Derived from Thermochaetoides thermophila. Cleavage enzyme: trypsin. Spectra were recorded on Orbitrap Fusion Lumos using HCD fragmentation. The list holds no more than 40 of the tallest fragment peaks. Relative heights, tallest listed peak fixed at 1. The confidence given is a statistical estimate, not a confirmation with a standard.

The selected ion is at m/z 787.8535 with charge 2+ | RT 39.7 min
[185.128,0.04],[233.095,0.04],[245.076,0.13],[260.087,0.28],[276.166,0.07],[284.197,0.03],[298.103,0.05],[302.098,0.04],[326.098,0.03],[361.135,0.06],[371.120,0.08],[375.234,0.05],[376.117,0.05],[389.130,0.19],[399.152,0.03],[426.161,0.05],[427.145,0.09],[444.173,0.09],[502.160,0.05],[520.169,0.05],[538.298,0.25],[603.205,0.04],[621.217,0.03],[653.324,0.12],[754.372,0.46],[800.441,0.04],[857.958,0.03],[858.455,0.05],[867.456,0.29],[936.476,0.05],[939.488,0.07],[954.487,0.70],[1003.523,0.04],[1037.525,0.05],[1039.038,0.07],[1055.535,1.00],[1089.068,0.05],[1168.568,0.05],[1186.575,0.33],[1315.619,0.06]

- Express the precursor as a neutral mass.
  A neutral mass of 1573.692 Da follows from (m/z − 1.00728) × 2.

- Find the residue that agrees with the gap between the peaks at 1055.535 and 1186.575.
  A difference of 131.040 is observed; it matches methionine (M), residue mass 131.040.

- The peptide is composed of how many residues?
  14 amino acid residues.

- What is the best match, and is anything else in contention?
  SGDEMTSLTDYVTR - 0.99

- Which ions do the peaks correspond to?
  233.095: internal-MT, 245.076: internal-DE, 260.087: b3+, 276.166: y2+, 302.098: internal-GDE, 361.135: a4+, 371.120: b4-H2O+, 375.234: y3+, 376.117: internal-DEM, 389.130: b4+, 502.160: b5-H2O+, 520.169: b5+, 538.298: y4+, 603.205: b6-H2O+, 621.217: b6+, 653.324: y5+, 754.372: y6+, 867.456: y7+, 936.476: y8-H2O+, 954.487: y8+, 1037.525: y9-H2O+, 1055.535: y9+, 1168.568: y10-H2O+, 1186.575: y10+, 1315.619: y11+